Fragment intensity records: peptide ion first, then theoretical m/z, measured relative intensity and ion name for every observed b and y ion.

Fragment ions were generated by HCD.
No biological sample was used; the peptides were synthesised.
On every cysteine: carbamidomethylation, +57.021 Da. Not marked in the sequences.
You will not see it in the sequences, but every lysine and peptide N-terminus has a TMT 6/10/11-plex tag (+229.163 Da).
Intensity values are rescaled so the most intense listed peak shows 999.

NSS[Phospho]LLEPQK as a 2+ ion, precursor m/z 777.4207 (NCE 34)
344.213 ... 250 <b1>
376.276 ... 330 <y1>
431.245 ... 130 <b2>
504.334 ... 50 <y2>
601.387 ... 999 <y3>
730.430 ... 160 <y4>
824.412 ... 50 <b5>
843.514 ... 90 <y5>
953.454 ... 70 <b6>
956.598 ... 60 <y6>

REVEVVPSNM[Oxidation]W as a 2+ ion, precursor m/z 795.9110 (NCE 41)
205.097 ... 80 <y1>
352.133 ... 80 <y2>
386.271 ... 150 <b1>
421.750 ... 250 <b5^2>
466.175 ... 10 <y3>
471.285 ... 260 <b6^2>
515.314 ... 100 <b2>
519.811 ... 60 <b7^2>
563.327 ... 60 <b8^2>
614.382 ... 90 <b3>
620.348 ... 50 <b9^2>
650.260 ... 30 <y5>
743.425 ... 999 <b4>
842.493 ... 509 <b5>
941.562 ... 270 <b6>
1125.646 ... 30 <b8>
1239.689 ... 80 <b9>

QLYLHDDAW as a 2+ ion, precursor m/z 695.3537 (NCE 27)
205.097 ... 30 <y1>
276.134 ... 20 <y2>
358.229 ... 30 <b1>
442.763 ... 110 <b5^2>
471.313 ... 40 <b2>
500.277 ... 230 <b6^2>
557.790 ... 999 <b7^2>
593.309 ... 899 <b8^2>
634.376 ... 160 <b3>
643.247 ... 100 <y5>
747.460 ... 330 <b4>
756.331 ... 30 <y6>
884.519 ... 80 <b5>
919.394 ... 10 <y7>
999.546 ... 20 <b6>
1032.479 ... 10 <y8>
1114.573 ... 20 <b7>
1185.610 ... 20 <b8>

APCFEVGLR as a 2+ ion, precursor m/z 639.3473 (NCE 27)
175.119 ... 290 <y1>
288.203 ... 10 <y2>
301.207 ... 999 <b1>
345.224 ... 30 <y3>
444.293 ... 350 <y4>
489.247 ... 130 <y8^2>
558.291 ... 30 <b3>
573.336 ... 20 <y5>
705.359 ... 20 <b4>
720.404 ... 20 <y6>
834.402 ... 180 <b5>
933.470 ... 70 <b6>
977.487 ... 390 <y8>
990.492 ... 60 <b7>
1103.576 ... 60 <b8>

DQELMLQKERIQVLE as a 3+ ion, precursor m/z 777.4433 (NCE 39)
148.060 ... 190 <y1>
261.145 ... 200 <y2>
345.197 ... 869 <b1>
473.256 ... 350 <b2>
488.271 ... 20 <y4>
602.298 ... 999 <b3>
622.382 ... 30 <y8^2>
686.411 ... 70 <y9^2>
715.382 ... 719 <b4>
722.915 ... 140 <b8^2>
742.954 ... 60 <y10^2>
757.457 ... 200 <y6>
787.437 ... 190 <b9^2>
808.474 ... 40 <y11^2>
846.423 ... 490 <b5>
865.016 ... 60 <y12^2>
865.487 ... 70 <b10^2>
886.499 ... 110 <y7>
922.029 ... 60 <b11^2>
929.537 ... 40 <y13^2>
959.507 ... 160 <b6>
986.059 ... 70 <b12^2>
993.566 ... 50 <y14^2>
1243.757 ... 60 <y8>
1371.816 ... 60 <y9>
1484.900 ... 60 <y10>
1615.940 ... 40 <y11>

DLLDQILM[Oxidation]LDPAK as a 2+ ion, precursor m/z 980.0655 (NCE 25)
376.276 ... 71 <y1>
544.366 ... 999 <y3>
659.393 ... 71 <y4>
686.392 ... 285 <b4>
772.477 ... 71 <y5>
919.512 ... 71 <y6>
927.535 ... 143 <b6>
1032.596 ... 143 <y7>
1040.619 ... 71 <b7>
1273.739 ... 143 <y9>
1415.765 ... 642 <b10>

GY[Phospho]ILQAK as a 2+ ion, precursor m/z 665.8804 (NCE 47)
287.192 ... 689 <b1>
376.276 ... 500 <y1>
447.313 ... 490 <y2>
530.221 ... 999 <b2>
575.371 ... 240 <y3>
643.305 ... 440 <b3>
688.456 ... 160 <y4>
756.389 ... 290 <b4>
801.540 ... 40 <y5>
884.448 ... 180 <b5>
955.485 ... 30 <b6>

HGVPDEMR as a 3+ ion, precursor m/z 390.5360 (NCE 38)
175.119 ... 340 <y1>
184.118 ... 999 <b1^2>
212.629 ... 140 <b2^2>
306.159 ... 559 <y2>
324.145 ... 110 <y5^2>
367.229 ... 420 <b1>
424.251 ... 929 <b2>
435.202 ... 470 <y3>
523.319 ... 130 <b3>
550.229 ... 619 <y4>
647.282 ... 380 <y5>

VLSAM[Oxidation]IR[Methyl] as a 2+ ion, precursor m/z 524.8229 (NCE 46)
189.135 ... 999 <y1>
302.219 ... 250 <y2>
329.239 ... 719 <b1>
442.323 ... 420 <b2>
529.355 ... 669 <b3>
600.392 ... 929 <b4>
747.427 ... 50 <b5>

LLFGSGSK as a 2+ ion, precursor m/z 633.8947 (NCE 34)
343.254 ... 999 <b1>
376.276 ... 160 <y1>
456.338 ... 739 <b2>
463.308 ... 80 <y2>
520.329 ... 180 <y3>
603.407 ... 400 <b3>
607.361 ... 180 <y4>
660.428 ... 120 <b4>
664.383 ... 639 <y5>
747.460 ... 90 <b5>
804.482 ... 30 <b6>
811.451 ... 609 <y6>
891.514 ... 40 <b7>
924.535 ... 460 <y7>